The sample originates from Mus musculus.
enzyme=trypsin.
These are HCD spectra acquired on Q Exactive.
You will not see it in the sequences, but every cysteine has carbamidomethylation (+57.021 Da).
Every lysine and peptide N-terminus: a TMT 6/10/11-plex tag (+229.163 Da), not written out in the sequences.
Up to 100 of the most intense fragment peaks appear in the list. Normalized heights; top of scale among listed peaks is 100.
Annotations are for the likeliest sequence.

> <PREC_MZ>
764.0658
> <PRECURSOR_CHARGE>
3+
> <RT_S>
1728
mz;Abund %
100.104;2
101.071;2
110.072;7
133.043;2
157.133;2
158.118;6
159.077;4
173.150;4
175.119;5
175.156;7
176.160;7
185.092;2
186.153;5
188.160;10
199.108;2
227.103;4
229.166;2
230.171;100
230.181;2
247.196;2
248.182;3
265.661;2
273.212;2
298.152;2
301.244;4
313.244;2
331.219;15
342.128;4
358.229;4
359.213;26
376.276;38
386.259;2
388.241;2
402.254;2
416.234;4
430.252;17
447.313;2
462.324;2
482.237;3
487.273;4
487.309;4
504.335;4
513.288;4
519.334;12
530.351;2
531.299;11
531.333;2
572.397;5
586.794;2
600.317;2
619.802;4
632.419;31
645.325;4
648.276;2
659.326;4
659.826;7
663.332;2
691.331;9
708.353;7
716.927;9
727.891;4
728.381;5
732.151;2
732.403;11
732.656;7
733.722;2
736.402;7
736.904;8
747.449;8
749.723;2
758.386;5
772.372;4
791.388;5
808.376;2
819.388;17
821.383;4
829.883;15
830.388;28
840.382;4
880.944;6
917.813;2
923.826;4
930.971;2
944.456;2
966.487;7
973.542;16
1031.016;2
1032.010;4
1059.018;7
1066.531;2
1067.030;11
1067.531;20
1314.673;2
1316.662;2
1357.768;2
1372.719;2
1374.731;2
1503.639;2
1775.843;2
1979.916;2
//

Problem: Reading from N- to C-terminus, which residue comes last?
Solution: Lysine, symbol K.

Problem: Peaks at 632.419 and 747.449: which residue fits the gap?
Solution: The gap equals 115.030 and corresponds to aspartate (D), which has a residue mass of 115.027.

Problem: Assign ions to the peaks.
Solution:
mz,ion
376.28,y1 +K
519.33,y2 +E(me)
632.42,y3 +I
747.45,y4 +D
973.54,y6 +PE
487.27,y6^2
736.40,y11^2
930.97,y14^2 +TCQ
966.49,y15^2 +A
359.21,b1 +E
430.25,b2 +A
531.30,b3 +T
691.33,b4 +C
819.39,b5 +Q
659.33,b10^2
772.37,b12^2 +PE
829.88,b13^2 +D
727.89,y11-17^2
513.29,b3-18
331.22,a1
402.25,a2
663.33,a4
791.39,a5
758.39,prec-17^3
342.13,internal-PED
101.07,immonium Q
133.04,immonium C(cam)
230.17,whole tag
736.90,y11^2 M+1
830.39,b13^2 M+1

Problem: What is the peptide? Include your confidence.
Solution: {"EATCQPSGTRPEDIE(me)K": 0.90}

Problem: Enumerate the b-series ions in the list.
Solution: b1, b2, b3, b4, b5, b10, b12 and b13.

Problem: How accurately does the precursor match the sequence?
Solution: Expected m/z 764.0632; deviation +3.5 ppm.